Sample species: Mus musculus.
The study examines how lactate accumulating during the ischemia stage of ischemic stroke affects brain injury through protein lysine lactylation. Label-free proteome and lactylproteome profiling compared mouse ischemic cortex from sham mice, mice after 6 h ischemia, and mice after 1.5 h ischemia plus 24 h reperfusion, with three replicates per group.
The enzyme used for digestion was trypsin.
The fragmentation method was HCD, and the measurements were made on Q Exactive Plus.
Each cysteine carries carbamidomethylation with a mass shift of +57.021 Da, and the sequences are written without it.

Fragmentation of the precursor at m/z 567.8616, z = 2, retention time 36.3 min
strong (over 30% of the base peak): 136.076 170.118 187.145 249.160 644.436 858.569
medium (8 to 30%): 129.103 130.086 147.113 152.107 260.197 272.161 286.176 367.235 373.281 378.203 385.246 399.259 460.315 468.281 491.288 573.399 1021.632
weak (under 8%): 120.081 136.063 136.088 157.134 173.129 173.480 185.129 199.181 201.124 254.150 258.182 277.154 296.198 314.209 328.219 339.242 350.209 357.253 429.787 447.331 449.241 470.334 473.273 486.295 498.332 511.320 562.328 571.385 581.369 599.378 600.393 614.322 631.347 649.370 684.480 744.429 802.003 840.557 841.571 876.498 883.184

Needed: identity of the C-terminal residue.
Lysine (K).

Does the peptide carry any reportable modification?
Yes, it bears hydroxyisobutyrylation on K3.

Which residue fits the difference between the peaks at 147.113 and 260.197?
It works out to 113.084, which fits leucine or isoleucine (L/I) (residue mass 113.084).

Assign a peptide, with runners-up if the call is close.
LYK(hib)ALSLLK, good, 90%

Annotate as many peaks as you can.
129.10 (y1-H2O), 130.09 (y1-NH3), 136.08 (immonium Y), 147.11 (y1), 157.13 (internal-AL-CO), 173.13 (internal-LS-CO), 185.13 (internal-AL), 201.12 (internal-LS), 249.16 (a2), 254.15 (internal-ALS-H2O), 258.18 (internal-K(hib)A-CO), 260.20 (y2), 272.16 (internal-ALS), 277.15 (b2), 286.18 (internal-K(hib)A), 314.21 (y6-NH3++), 350.21 (internal-YK(hib)-CO), 373.28 (y3), 378.20 (internal-YK(hib)), 385.25 (internal-ALSL), 399.26 (internal-K(hib)AL), 429.79 (y7++), 449.24 (internal-YK(hib)A), 460.32 (y4), 473.27 (b3-H2O), 486.30 (b8-NH3++), 491.29 (b3), 511.32 (y8++), 562.33 (b4), 573.40 (y5), 644.44 (y6), 744.43 (b6-H2O), 840.56 (y7-H2O), 858.57 (y7), 1021.63 (y8)

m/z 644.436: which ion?
That peak, m/z 644.436, is y6: the last 6 residues (ALSLLK), charge 1+.

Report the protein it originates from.
Lon protease homolog, mitochondrial (Lonp1, Q8CGK3), residues 348 to 356.

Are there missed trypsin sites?
Missed cleavages: none.